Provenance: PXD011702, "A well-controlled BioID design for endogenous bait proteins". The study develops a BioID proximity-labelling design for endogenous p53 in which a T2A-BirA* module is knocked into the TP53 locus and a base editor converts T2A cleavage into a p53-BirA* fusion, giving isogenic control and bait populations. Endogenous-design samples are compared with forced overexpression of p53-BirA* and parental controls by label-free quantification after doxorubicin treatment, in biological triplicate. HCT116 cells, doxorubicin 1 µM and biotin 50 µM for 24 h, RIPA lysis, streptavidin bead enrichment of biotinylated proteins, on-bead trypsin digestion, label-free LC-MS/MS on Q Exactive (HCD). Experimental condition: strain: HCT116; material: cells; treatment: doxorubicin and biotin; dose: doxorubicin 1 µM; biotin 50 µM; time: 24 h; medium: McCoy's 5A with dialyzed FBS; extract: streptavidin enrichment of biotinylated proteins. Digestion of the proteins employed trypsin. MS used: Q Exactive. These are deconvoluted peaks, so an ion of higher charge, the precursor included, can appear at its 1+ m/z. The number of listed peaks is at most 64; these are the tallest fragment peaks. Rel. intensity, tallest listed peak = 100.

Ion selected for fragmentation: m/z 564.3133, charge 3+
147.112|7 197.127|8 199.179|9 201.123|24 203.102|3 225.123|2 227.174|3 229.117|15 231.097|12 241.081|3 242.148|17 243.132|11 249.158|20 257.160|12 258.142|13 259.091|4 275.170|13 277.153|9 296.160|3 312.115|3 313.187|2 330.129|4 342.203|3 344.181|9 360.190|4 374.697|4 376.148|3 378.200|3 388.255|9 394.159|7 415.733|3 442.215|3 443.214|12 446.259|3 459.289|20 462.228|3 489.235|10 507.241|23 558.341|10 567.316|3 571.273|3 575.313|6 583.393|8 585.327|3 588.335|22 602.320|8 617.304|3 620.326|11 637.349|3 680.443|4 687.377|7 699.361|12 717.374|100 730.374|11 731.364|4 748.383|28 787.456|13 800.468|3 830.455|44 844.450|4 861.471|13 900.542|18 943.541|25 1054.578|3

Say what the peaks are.
147.112	y1
199.179	internal LI-CO
203.102	internal TE-CO
225.123	internal EL-H2O
227.174	internal LI
231.097	internal TE
241.081	internal EE-H2O
242.148	internal LQ
243.132	internal EL
249.158	a2
257.160	y2-H2O
258.142	y2-NH3
259.091	internal EE
275.170	y2
277.153	b2
312.115	internal EEA-H2O
313.187	internal ALQ
330.129	internal EEA
344.181	internal TEL
360.190	b3-H2O
376.148	internal YTE-H2O
378.200	b3
388.255	y3
394.159	internal YTE
415.733	y7++
443.214	internal IEEA
459.289	y4
489.235	b4-H2O
507.241	b4
588.335	y5
602.320	b5-H2O
620.326	b5
699.361	y6-H2O
717.374	y6
730.374	b6-H2O
731.364	b6-NH3
748.383	b6
830.455	y7
844.450	b7-NH3
861.471	b7
943.541	y8
1054.578	y9-NH3

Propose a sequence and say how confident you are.
IYTELQLIEEALQK - very high

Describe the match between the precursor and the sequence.
Since the calculated m/z is 564.3136, the error works out to -0.5 ppm.

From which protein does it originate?
Cell division cycle protein 23 homolog (CDC23, Q9UJX2), residues 237 to 250.

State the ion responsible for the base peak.
The ion y6 accounts for m/z 717.374: the last 6 residues (EEALQK), charge 1+.